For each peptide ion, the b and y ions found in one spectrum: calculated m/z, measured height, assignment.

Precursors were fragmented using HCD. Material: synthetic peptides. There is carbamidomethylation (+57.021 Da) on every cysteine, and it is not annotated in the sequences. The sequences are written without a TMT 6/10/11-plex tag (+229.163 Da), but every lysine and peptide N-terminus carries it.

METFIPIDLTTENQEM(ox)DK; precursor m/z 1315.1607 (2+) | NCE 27
361.211	30	b(1)
376.276	260	y(1)
490.253	90	b(2)
491.303	20	y(2)
591.301	90	b(3)
638.338	40	y(3)
738.369	300	b(4)
767.381	30	y(4)
851.453	999	b(5)
889.938	20	y(13)^2
895.439	30	y(5)
946.480	10	y(14)^2
1009.482	50	y(6)
1061.590	50	b(7)
1138.525	10	y(7)
1176.617	120	b(8)
1239.572	30	y(8)
1289.701	20	b(9)
1340.620	30	y(9)
1453.704	60	y(10)
1568.731	10	y(11)
1620.839	10	b(12)
1778.868	90	y(13)

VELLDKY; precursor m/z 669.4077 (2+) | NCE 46
182.081	60	y(1)
329.239	380	b(1)
458.281	999	b(2)
539.339	519	y(2)
571.365	440	b(3)
654.366	150	y(3)
684.449	140	b(4)
767.450	130	y(4)
799.476	380	b(5)
880.534	100	y(5)
1009.577	50	y(6)

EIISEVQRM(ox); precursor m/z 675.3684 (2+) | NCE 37
166.053	60	y(1)
359.213	490	b(1)
472.297	420	b(2)
549.281	30	y(4)
585.381	420	b(3)
592.845	250	b(8)^2
672.413	280	b(4)
765.356	50	y(6)
801.456	999	b(5)
878.440	40	y(7)
900.524	490	b(6)
991.524	30	y(8)
1028.583	290	b(7)

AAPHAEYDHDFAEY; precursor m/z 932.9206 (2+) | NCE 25
301.207	50	b(1)
311.124	30	y(2)
372.244	200	b(2)
542.767	70	b(8)^2
606.356	120	b(4)
611.296	170	b(9)^2
668.810	739	b(10)^2
677.393	50	b(5)
742.344	589	b(11)^2
777.862	629	b(12)^2
781.315	160	y(6)
806.436	110	b(6)
842.384	999	b(13)^2
896.342	50	y(7)
969.499	90	b(7)
1059.405	40	y(8)
1084.526	240	b(8)
1259.485	40	y(10)
1493.597	60	y(12)

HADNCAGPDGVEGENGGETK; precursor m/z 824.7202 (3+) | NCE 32
334.172	70	b(4)^2
367.229	120	b(1)
376.276	410	y(1)
414.187	300	b(5)^2
417.730	40	y(6)^2
438.266	110	b(2)
449.706	190	b(6)^2
477.323	679	y(2)
478.216	410	b(7)^2
526.743	30	b(8)^2
553.293	310	b(3)
584.256	709	b(9)^2
606.366	250	y(3)
612.767	989	b(10)^2
662.301	190	b(11)^2
663.387	440	y(4)
667.336	240	b(4)
720.409	819	y(5)
726.822	200	b(12)^2
755.333	70	b(13)^2
759.368	90	y(13)^2
787.878	100	y(14)^2
819.854	60	b(14)^2
827.367	390	b(5)
834.452	689	y(6)
898.404	999	b(6)
905.387	40	b(16)^2
955.425	999	b(7)
963.494	160	y(7)
1020.516	799	y(8)
1149.558	729	y(9)
1167.505	260	b(9)
1224.526	230	b(10)
1248.627	60	y(10)
1305.648	130	y(11)
1323.595	240	b(11)
1420.675	50	y(12)
1452.637	110	b(12)
1509.659	30	b(13)
1517.728	30	y(13)
1574.750	40	y(14)
1638.702	30	b(14)

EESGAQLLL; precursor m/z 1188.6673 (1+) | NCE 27
359.213	90	b(1)
488.255	160	b(2)
575.287	130	b(3)
632.309	90	b(4)
701.419	10	y(7)
703.346	300	b(5)
830.462	20	y(8)
831.405	629	b(6)
944.489	929	b(7)
1057.573	999	b(8)